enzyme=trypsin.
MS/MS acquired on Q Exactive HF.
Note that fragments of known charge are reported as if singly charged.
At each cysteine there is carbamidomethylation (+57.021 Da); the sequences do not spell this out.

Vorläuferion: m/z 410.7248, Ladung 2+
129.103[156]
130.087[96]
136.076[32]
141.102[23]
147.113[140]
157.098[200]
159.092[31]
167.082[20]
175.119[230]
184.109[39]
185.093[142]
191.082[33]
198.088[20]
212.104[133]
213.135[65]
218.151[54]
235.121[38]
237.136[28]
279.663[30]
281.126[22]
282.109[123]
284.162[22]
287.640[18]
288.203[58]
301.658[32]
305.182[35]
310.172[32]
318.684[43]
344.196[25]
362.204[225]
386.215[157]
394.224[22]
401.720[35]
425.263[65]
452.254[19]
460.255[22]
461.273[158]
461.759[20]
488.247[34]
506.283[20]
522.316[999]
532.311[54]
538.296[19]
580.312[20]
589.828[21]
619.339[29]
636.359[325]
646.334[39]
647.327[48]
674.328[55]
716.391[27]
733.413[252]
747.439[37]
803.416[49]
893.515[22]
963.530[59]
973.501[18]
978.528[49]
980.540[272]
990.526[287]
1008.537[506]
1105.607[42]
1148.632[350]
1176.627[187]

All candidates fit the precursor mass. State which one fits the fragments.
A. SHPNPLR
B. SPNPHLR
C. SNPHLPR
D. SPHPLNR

B; SPNPHLR. Matched fragment ions of the b and y series: 4 for A, 9 for B, 4 for C and 6 for D.

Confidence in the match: confident
Fragment ions:
* 157.098 = a2
* 167.082 = b2-H2O
* 175.119 = y1
* 184.109 = int(PN-CO)
* 185.093 = b2
* 212.104 = int(PN)
* 235.121 = int(PH)
* 281.126 = b3-H2O
* 282.109 = b3-NH3
* 288.203 = y2
* 310.172 = y5-NH3 2+
* 318.684 = y5 2+
* 401.720 = prec-H2O 2+
* 425.263 = y3
* 522.316 = y4
* 619.339 = y5-NH3
* 636.359 = y5
* 646.334 = b6
* 716.391 = y6-NH3
* 733.413 = y6